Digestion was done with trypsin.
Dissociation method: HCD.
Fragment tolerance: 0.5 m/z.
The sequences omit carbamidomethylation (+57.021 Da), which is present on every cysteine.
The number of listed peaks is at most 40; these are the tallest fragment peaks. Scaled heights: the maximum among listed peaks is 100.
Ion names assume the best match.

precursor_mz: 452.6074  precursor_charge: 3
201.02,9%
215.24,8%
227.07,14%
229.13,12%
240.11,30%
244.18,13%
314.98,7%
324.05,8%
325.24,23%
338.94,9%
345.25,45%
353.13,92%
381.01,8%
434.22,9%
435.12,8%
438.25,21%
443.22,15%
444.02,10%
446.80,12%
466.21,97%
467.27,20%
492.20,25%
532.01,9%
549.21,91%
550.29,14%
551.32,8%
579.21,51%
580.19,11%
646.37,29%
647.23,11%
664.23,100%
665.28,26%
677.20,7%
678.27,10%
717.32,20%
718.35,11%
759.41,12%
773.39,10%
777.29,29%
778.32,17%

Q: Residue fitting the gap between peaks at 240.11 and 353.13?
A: Observed difference: 113.02. Matching residue: leucine or isoleucine (L/I). Residue mass: 113.08.

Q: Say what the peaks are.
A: 345.25 = y3 | 492.20 = y4 | 549.21 = y5 | 664.23 = y6 | 777.29 = y7 | 240.11 = b3 | 353.13 = b4 | 466.21 = b5 | 579.21 = b6 | 438.25 = a5 | 446.80 = precursor-H2O^3 | 467.27 = b5 isotope | 550.29 = y5 isotope | 580.19 = b6 isotope | 665.28 = y6 isotope | 778.32 = y7 isotope

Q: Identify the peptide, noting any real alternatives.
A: {"PAALIILDGFGLR": 0.99}

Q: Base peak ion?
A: m/z 664.23 is assigned as y6, that is, the last 6 residues (DGFGLR), charge 1+.